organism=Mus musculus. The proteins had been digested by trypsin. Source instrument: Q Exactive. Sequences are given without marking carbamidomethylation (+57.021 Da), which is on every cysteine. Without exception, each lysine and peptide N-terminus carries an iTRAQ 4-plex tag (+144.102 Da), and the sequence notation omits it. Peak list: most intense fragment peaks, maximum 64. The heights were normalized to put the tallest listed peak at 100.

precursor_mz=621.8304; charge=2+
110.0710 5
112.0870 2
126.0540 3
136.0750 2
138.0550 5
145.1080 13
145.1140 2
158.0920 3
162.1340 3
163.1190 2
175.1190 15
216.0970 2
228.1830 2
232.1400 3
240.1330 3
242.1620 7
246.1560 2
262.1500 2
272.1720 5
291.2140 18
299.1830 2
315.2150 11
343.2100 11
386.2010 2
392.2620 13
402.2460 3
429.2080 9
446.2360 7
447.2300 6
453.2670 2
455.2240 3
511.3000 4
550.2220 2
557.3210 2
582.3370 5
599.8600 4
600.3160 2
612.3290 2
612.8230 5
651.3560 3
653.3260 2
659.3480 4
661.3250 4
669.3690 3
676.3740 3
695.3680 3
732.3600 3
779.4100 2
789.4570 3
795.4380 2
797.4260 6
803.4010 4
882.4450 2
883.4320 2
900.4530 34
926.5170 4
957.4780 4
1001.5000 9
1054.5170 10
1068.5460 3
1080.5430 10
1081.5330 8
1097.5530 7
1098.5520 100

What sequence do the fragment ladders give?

From precursor m/z 621.8304 and charge 2+, the neutral mass comes to 1241.646 Da.

Starting from water plus a proton (19.018), the y series reads from the C-terminus:
y1 175.1190: +156.1012 = R
y2 262.1500: +87.0310 = S
y4 446.2360: +184.0860 = a mass that would fit P + S
y6 661.3250: +215.0890 = a mass that would fit N + T, or Q + S
y7 732.3600: +71.0350 = A
y8 803.4010: +71.0410 = A
y9 900.4530: +97.0520 = P
y10 1001.5000: +101.0470 = T
The last y ion falls 241.15 short of MH+, which corresponds to P with the terminal +144.10

From a start of one proton (1.007), the b ions read from the N-terminal end:
b1 242.1620: +241.1547 = P with the terminal +144.10
b2 343.2100: +101.0480 = T
b4 511.3000: +168.0900 = a mass that would fit A + P
b5 582.3370: +71.0370 = A
b6 669.3690: +87.0320 = S
b7 797.4260: +128.0570 = Q
b 1068.5460: +271.1200 = a mass that would fit D + R
How far from the last b ion to MH+ minus water? 156.10 = R

These steps get as far as PTPAASQ{184.0860}SR, leaving the gaps open.

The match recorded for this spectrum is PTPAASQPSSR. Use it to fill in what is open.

Gap 184.0860 -> PS (184.085)
The peptide's calculated mass is 1241.649 Da.

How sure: confident
Fragment matches: [(900.4530, "y9"), (175.1190, "y1"), (145.1080, "tag ion"), (343.2100, "b2"), (315.2150, "a2"), (429.2080, "y4-NH3"), (1001.5000, "y10"), (242.1620, "b1"), (446.2360, "y4"), (797.4260, "b7"), (582.3370, "b5"), (612.8230, "prec-H2O²⁺"), (511.3000, "b4"), (803.4010, "y8"), (661.3250, "y6"), (669.3690, "b6"), (240.1330, "int PAA"), (732.3600, "y7"), (455.2240, "int PAASQ"), (651.3560, "b6-H2O"), (158.0920, "y1-NH3"), (1068.5460, "b10"), (882.4450, "y9-H2O"), (883.4320, "y9-NH3"), (779.4100, "b7-H2O"), (112.0870, "immonium R-NH3"), (262.1500, "y2")]